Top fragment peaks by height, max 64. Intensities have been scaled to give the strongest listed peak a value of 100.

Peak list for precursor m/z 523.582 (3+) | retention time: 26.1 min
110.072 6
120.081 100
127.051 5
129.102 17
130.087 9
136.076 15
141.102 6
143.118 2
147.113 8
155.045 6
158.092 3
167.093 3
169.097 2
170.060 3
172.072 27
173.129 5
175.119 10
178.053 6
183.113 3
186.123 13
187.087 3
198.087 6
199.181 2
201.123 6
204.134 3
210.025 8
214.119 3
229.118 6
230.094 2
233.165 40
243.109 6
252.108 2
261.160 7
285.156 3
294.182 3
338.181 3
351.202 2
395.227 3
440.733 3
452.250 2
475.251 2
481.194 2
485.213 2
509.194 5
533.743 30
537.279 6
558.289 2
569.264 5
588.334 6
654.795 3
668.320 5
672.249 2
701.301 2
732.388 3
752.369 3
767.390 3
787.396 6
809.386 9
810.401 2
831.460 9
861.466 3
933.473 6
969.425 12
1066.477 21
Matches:
1. FLGNAPC(cam)GH(cam)YTFK (confidence 0.90)
Calculated mass: 1567.7242 Da
Matched intensity: 68%
Bond coverage: 10 of 12
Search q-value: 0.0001
Taxon: Homo sapiens
Ions assigned: 110.07 -> H immonium, 120.08 -> F immonium, 129.10 -> y1-H2O, 130.09 -> y1-NH3, 136.08 -> Y immonium, 141.10 -> internal AP-CO, 147.11 -> y1, 169.10 -> internal AP, 172.07 -> internal GN, 233.17 -> a2, 243.11 -> internal GNA, 252.11 -> internal GH(cam), 261.16 -> b2, 285.16 -> internal LGN, 294.18 -> y2, 395.23 -> y3, 485.21 -> y7^2, 509.19 -> internal PC(cam)GH(cam), 533.74 -> y8^2, 558.29 -> y4, 569.26 -> y9^2, 654.80 -> y11^2, 752.37 -> y5, 809.39 -> y6, 969.43 -> y7, 1066.48 -> y8

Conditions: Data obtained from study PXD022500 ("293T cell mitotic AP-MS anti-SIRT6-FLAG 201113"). Species of origin: Homo sapiens. The sample: strain: HEK293T; material: cells; treatment: paclitaxel (mitotic arrest); time: mitosis; medium: DMEM with 10% fetal bovine serum; extract: anti-FLAG immunoprecipitation, in-gel digest. Cleavage enzyme: trypsin. MS2 spectra: HCD, acquired on Q Exactive HF.